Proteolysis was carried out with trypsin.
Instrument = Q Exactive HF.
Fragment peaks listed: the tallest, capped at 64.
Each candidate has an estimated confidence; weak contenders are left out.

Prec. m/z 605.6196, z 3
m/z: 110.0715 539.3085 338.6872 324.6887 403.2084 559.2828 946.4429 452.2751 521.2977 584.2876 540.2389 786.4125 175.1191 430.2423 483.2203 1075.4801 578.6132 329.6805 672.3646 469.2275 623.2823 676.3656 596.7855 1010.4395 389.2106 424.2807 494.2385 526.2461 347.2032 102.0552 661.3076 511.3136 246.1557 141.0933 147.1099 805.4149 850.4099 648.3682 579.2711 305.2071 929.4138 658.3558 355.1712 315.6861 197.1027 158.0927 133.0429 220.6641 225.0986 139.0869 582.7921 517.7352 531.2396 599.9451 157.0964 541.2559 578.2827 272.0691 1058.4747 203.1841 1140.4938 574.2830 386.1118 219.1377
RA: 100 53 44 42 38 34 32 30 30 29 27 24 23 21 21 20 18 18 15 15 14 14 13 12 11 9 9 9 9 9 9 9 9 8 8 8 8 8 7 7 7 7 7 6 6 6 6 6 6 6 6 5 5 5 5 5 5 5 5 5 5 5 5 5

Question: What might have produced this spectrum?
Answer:
1. [iTRAQ8plex]-FSHEC[Carbamidomethyl]NLEM[Oxidation]TAR 0.99

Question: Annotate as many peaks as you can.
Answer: Imm-E (102.0552) | Imm-H (110.0715) | Imm-C(cam) (133.0429) | y1-NH3 (158.0927) | y1 (175.1191) | int SH-CO (197.1027) | int SH (225.0986) | y2 (246.1557) | b3-H2O²⁺ (329.6805) | b3²⁺ (338.6872) | y3 (347.2032) | b4²⁺ (403.2084) | a1 (424.2807) | b1 (452.2751) | b5²⁺ (483.2203) | y4 (494.2385) | a2 (511.3136) | b2-H2O (521.2977) | b6-H2O²⁺ (531.2396) | b2 (539.3085) | b6²⁺ (540.2389) | y5-CH4SO (559.2828) | precursor-CH4SO³⁺ (584.2876) | b7²⁺ (596.7855) | precursor-NH3³⁺ (599.9451) | y5 (623.2823) | a3 (648.3682) | b3-H2O (658.3558) | b8²⁺ (661.3076) | y6-CH4SO (672.3646) | b3 (676.3656) | b4 (805.4149) | y7 (850.4099) | y8 (1010.4395) | y9-CH4SO (1075.4801)

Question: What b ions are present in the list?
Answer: b1, b2, b3, b4, b5, b6, b7 and b8.